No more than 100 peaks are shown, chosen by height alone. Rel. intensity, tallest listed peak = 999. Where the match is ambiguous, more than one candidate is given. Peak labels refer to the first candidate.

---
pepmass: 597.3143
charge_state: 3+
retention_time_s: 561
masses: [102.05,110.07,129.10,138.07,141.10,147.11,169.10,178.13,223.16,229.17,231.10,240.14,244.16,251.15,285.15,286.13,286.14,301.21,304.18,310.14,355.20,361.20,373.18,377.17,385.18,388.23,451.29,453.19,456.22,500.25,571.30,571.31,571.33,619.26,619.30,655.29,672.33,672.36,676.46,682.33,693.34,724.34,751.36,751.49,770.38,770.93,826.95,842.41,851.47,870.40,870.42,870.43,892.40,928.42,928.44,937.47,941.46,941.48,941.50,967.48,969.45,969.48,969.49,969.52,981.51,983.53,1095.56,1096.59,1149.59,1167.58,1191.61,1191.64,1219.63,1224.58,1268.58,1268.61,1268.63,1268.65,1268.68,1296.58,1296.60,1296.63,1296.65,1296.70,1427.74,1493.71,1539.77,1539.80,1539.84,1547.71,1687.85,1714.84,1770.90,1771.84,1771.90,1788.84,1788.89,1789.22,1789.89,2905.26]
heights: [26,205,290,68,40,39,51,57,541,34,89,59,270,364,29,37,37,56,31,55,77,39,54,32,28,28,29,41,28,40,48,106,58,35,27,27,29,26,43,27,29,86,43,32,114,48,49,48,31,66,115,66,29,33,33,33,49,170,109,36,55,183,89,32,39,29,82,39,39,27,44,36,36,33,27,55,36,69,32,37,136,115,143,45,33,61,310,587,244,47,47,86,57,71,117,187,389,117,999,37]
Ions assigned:
147.11 y1
244.16 y2
571.31 y5
1539.77 y15
770.38 y15++
251.15 b2
1219.63 b12
129.10 y1-H2O
355.20 y3-H2O
1296.65 y13-NH3
223.16 a2
102.05 imm. E
110.07 imm. H
Sequence: HIPERAGSGSQVPTEPK (confidence 0.90)
Mods: none | Precursor mass error: +5.1 ppm | Share of listed intensity explained: 27% | Bond coverage: 4 of 16 | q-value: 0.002 | Protein match: Syndecan-4 (SDC4, P31431) | Residues: 88-104

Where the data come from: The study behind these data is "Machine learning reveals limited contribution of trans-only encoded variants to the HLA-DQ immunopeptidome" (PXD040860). Material from Homo sapiens was analysed. Sample conditions: run type: fraction series; strain: IHW09090; material: HLA-homozygous B lymphoblastoid cells; medium: RPMI with 15% fetal bovine serum and sodium pyruvate; extract: HLA-DQ-bound peptides (SPVL3 antibody affinity eluate); fraction: RP-HPLC fraction 16. Digestion protocol: none (no protease). Data were collected on TripleTOF 5600.